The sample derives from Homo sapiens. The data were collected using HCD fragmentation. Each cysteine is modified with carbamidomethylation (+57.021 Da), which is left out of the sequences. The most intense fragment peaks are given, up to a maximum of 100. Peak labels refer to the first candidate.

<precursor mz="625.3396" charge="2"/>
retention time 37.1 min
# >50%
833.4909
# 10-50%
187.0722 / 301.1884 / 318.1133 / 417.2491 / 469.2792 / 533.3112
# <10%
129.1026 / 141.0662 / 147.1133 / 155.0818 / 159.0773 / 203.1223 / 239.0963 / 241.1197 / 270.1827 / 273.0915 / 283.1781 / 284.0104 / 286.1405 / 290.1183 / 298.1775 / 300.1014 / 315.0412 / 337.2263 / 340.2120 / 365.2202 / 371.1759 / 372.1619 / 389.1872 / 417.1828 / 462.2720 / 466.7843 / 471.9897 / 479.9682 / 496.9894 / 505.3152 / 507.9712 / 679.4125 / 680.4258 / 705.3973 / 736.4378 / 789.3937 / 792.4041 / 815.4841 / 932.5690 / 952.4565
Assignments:
129.10	y1-H2O
147.11	y1
155.08	internal PG
159.08	a2
187.07	b2
283.18	y3-H2O
290.12	a3
300.10	b3-H2O
301.19	y3
318.11	b3
340.21	y7++
365.22	internal PGPL
389.19	a4
417.18	b4
417.25	y9++
462.27	internal PGPLP
466.78	y10++
469.28	y5
533.31	internal PGPLPA
679.41	y7
736.44	y8
833.49	y9
932.57	y10
Putative peptide: GEMVPGPLPAPGK, high, 99%
Calculated monoisotopic mass: 1248.6536 Da
Precursor mass error: +8.8 ppm
Explained intensity: 79%
Cleavages seen: 8 of 12
Source protein: Centrosomal protein of 72 kDa (CEP72, Q9P209)
Organism: Homo sapiens
Precursor neutral mass: 1248.665 Da